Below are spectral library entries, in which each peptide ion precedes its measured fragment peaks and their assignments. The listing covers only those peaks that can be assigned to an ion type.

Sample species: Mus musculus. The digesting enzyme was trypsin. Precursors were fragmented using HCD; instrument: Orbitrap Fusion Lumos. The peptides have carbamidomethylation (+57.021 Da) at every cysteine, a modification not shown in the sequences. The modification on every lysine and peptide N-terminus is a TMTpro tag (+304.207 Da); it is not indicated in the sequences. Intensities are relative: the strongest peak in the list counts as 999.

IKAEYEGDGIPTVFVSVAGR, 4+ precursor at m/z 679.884
{120.081, 102} (imm. F)
{136.076, 56} (imm. Y)
{171.113, 89} (int(GI))
{175.119, 69} (y1)
{181.097, 158} (int(PT-H2O))
{199.108, 129} (int(PT))
{280.166, 100} (int(PTV-H2O))
{298.177, 47} (int(PTV))
{303.178, 31} (y3)
{305.215, 77} (tag ion)
{402.246, 43} (y4)
{418.299, 79} (b1)
{425.803, 62} (b2 2+)
{445.246, 46} (int(PTVF))
{461.325, 74} (b3 2+)
{489.279, 218} (y5)
{516.796, 82} (y10 2+)
{525.844, 322} (b4 2+)
{588.347, 173} (y6)
{607.377, 201} (b5 2+)
{671.898, 155} (b6 2+)
{700.409, 47} (b7 2+)
{735.417, 401} (y7)
{757.922, 332} (b8 2+)
{786.433, 999} (b9 2+)
{834.485, 180} (y8)
{842.975, 250} (b10 2+)
{935.533, 131} (y9)
{1014.575, 66} (y10-H2O)
{1032.585, 605} (y10)
Match probability: 99%

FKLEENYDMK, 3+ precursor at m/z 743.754
{120.081, 124} (imm. F)
{136.076, 248} (imm. Y)
{305.215, 687} (tag ion)
{424.287, 174} (a1)
{442.797, 316} (b2 2+)
{451.321, 885} (y1)
{452.283, 385} (b1)
{499.340, 229} (b3 2+)
{563.861, 304} (b4 2+)
{564.362, 415} (b4 2+ M+1)
{582.361, 999} (y2)
{628.382, 139} (b5 2+)
{685.405, 283} (b6 2+)
{697.389, 344} (y3)
{738.082, 239} (parent-NH3 3+)
{824.449, 312} (b8 2+)
{860.449, 228} (y4)
{889.488, 127} (y9 2+)
{974.492, 345} (y5)
{1103.533, 248} (y6)
{1126.724, 139} (b4)
{1232.581, 130} (y7)
{1345.670, 132} (y8)
Match probability: 99%